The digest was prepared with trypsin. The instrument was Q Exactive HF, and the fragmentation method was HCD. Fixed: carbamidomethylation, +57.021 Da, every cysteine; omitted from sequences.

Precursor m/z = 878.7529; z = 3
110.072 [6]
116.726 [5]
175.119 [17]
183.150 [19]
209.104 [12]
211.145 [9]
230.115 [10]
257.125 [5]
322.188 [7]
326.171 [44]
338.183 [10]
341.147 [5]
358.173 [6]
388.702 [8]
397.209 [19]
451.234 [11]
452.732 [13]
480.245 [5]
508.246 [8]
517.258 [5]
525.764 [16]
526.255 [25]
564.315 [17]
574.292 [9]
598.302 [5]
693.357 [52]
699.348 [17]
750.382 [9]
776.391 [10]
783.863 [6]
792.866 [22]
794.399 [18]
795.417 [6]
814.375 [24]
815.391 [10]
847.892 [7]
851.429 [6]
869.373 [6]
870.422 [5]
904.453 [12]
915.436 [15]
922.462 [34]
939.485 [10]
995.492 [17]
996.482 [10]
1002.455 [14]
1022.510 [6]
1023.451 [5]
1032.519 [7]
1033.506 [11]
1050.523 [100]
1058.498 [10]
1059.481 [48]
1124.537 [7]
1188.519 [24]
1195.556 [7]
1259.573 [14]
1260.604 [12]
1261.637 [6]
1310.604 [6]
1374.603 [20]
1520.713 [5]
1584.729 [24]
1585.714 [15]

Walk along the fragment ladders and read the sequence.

Precursor neutral mass is 2633.237 Da (m/z 878.7529, charge state 3+).

y series, read from the C-terminus, starting from water plus a proton (19.018):
y1 175.119: +156.101 = R
y2 338.183: +163.064 = Y
y4 598.302: +260.119 = a gap (could be L/I + M(+15.99), or P + Y, in either order)
y5 699.348: +101.046 = T
y6 814.375: +115.027 = a gap consistent with D
y7 915.436: +101.061 = T
y8 1002.455: +87.019 = S
y9 1059.481: +57.026 = G
y10 1188.519: +129.038 = E
y11 1259.573: +71.054 = A
y12 1374.603: +115.030 = D
y14 1584.729: +210.126 = a gap (could be L/I + P, in either order)
The gap from the last y ion to the whole peptide (MH+) is 1049.52, which corresponds to a gap, not read here

Start at 1.007 (a proton) and follow the b series from the N-terminus:
b2 209.104: +208.097 = a gap (could be A + H, in either order)
b3 322.188: +113.084 = L/I
b4 451.234: +129.046 = E
b5 564.315: +113.081 = L/I
b6 693.357: +129.042 = E
b7 794.399: +101.042 = T
b8 922.462: +128.063 = Q
b9 1050.523: +128.061 = Q

So far the sequence reads <gap 208.097>LELETQQ<gap 210.126>DAEGST<gap 115.027>T<gap 260.119>YR, with masses in place of the unread parts. L is written for L/I.

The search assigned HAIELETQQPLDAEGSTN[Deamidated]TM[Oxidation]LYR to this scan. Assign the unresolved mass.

HA weighs 208.096, for the gap of 208.097.
PL weighs 210.137, for the gap of 210.126.
N[Deamidated] weighs 115.027, for the gap of 115.027.
M[Oxidation]L weighs 260.119, for the gap of 260.119.
Calculated mass 2633.228 Da; observed 2633.237 Da.

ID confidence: near certain
Fragment annotation: {"y1": 175.12, "y2": 338.18, "y4": 598.30, "y5": 699.35, "y6": 814.38, "y7": 915.44, "y8": 1002.46, "y9": 1059.48, "y10": 1188.52, "y11": 1259.57, "y12": 1374.60, "y14": 1584.73, "y14 2+": 792.87, "b2": 209.10, "b3": 322.19, "b4": 451.23, "b5": 564.32, "b6": 693.36, "b7": 794.40, "b8": 922.46, "b9": 1050.52, "b9 2+": 525.76, "b10 2+": 574.29, "y6-CH4SO": 750.38, "y7-CH4SO": 851.43, "y11-CH4SO": 1195.56, "y14-H2O 2+": 783.86, "y15-H2O 2+": 847.89, "b7-H2O": 776.39, "b7-H2O 2+": 388.70, "b8-H2O": 904.45, "b8-H2O 2+": 452.73, "b9-H2O": 1032.52, "b9-NH3": 1033.51, "b9-NH3 2+": 517.26, "PL-CO internal": 183.15, "PL internal": 211.15, "TQ internal": 230.12, "QQ internal": 257.13, "PLD internal": 326.17, "TQQ internal": 358.17, "PLDA internal": 397.21, "PLDAE internal": 526.26, "imm H": 110.07}